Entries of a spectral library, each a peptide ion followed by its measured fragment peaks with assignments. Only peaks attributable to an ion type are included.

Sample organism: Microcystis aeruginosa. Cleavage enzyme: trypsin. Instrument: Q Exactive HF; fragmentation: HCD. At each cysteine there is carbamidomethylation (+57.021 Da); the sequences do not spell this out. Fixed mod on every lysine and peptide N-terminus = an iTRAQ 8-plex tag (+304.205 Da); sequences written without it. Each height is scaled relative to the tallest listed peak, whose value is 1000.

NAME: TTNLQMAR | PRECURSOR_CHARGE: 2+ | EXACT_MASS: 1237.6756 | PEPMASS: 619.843
m/e | rel_int | annotation
:--- | :--- | :---
101.071 | 94 | immonium Q
104.053 | 62 | immonium M
112.087 | 87 | immonium R-NH3
158.093 | 137 | y1-NH3
175.119 | 600 | y1
229.130 | 96 | y2-NH3
246.156 | 131 | y2
360.173 | 58 | y3-NH3
377.196 | 85 | y3
505.252 | 80 | y4
603.336 | 285 | b3-H2O
610.838 | 1000 | prec-H2O++
732.380 | 70 | y6
833.429 | 92 | y7
844.482 | 121 | b5-H2O
How sure: 99%

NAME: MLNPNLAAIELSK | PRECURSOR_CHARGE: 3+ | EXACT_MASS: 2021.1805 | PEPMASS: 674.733
m/e | rel_int | annotation
:--- | :--- | :---
102.055 | 81 | immonium E
305.209 | 325 | tag ion
325.186 | 102 | internal LNP
436.250 | 326 | b1
451.315 | 804 | y1
538.347 | 572 | y2
549.333 | 263 | b2
651.431 | 281 | y3
663.377 | 1000 | b3
762.457 | 85 | y4-H2O
780.473 | 228 | y4
874.472 | 521 | b5
893.557 | 75 | y5
987.556 | 107 | b6
1058.594 | 120 | b7
1129.630 | 176 | b8
How sure: 99%

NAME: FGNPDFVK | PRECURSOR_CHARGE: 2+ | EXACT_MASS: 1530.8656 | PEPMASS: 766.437
m/e | rel_int | annotation
:--- | :--- | :---
305.208 | 325 | tag ion
360.154 | 182 | internal PDF
424.280 | 239 | a1
451.316 | 803 | y1
452.273 | 527 | b1
509.298 | 243 | b2
550.382 | 202 | y2
595.344 | 137 | a3
605.325 | 91 | b3-H2O
623.343 | 1000 | b3
697.453 | 241 | y3
720.393 | 125 | b4
835.421 | 504 | b5
909.537 | 244 | y5
954.494 | 103 | a6
982.482 | 262 | b6
1080.589 | 97 | y7
How sure: 99%

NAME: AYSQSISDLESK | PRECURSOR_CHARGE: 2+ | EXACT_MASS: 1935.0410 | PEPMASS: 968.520
m/e | rel_int | annotation
:--- | :--- | :---
136.076 | 89 | immonium Y
305.209 | 339 | tag ion
348.251 | 126 | a1
376.245 | 1000 | b1
451.315 | 376 | y1
511.312 | 186 | a2
538.348 | 297 | y2
539.307 | 320 | b2
608.326 | 72 | b3-H2O
626.339 | 118 | b3
667.393 | 108 | y3
754.400 | 75 | b4
780.470 | 223 | y4
824.409 | 110 | b5-NH3
841.423 | 135 | b5
937.494 | 83 | b6-NH3
954.520 | 64 | b6
982.532 | 139 | y6
1156.586 | 130 | b8
1182.637 | 64 | y8
1398.703 | 76 | b10
How sure: 99%

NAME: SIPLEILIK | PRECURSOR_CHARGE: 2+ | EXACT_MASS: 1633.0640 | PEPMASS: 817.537
m/e | rel_int | annotation
:--- | :--- | :---
305.209 | 238 | tag ion
340.187 | 301 | internal PLE
364.247 | 50 | a1
392.241 | 1000 | b1
451.315 | 718 | y1
453.270 | 220 | internal IPLE
477.330 | 255 | a2
487.315 | 324 | b2-H2O
505.326 | 497 | b2
564.400 | 202 | y2
566.353 | 129 | internal PLEIL
677.482 | 139 | y3
715.464 | 63 | b4
790.568 | 64 | y4
844.504 | 207 | b5
957.590 | 128 | b6
1070.675 | 100 | b7
1129.744 | 179 | y7
How sure: 99%